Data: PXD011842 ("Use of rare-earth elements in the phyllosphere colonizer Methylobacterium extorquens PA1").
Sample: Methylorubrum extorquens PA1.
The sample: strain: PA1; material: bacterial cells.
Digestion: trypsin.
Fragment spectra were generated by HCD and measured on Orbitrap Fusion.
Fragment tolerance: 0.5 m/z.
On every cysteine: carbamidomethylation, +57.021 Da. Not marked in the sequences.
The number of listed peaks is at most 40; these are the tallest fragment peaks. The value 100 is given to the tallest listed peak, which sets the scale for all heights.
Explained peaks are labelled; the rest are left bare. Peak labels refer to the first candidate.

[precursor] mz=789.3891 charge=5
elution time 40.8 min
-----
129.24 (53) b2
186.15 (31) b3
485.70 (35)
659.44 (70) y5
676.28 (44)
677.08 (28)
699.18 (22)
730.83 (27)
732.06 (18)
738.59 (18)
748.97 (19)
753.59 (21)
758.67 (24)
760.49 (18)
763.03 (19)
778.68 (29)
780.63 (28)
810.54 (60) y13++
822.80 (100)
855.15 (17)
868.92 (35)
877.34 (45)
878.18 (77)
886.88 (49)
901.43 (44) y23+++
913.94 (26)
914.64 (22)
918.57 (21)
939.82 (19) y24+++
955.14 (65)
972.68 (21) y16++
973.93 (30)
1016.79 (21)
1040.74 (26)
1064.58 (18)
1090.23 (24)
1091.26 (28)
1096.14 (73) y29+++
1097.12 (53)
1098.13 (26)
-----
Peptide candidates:
- GAGSEAGKPAAETDAPQHRPAPNIPQFTKDEDLHAYR - 0.90
Bonds covered: 8 of 36
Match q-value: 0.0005
From protein: Pyruvate dehydrogenase E1 component subunit alpha (pdhA, B7KRB6)
Taxon: Methylorubrum extorquens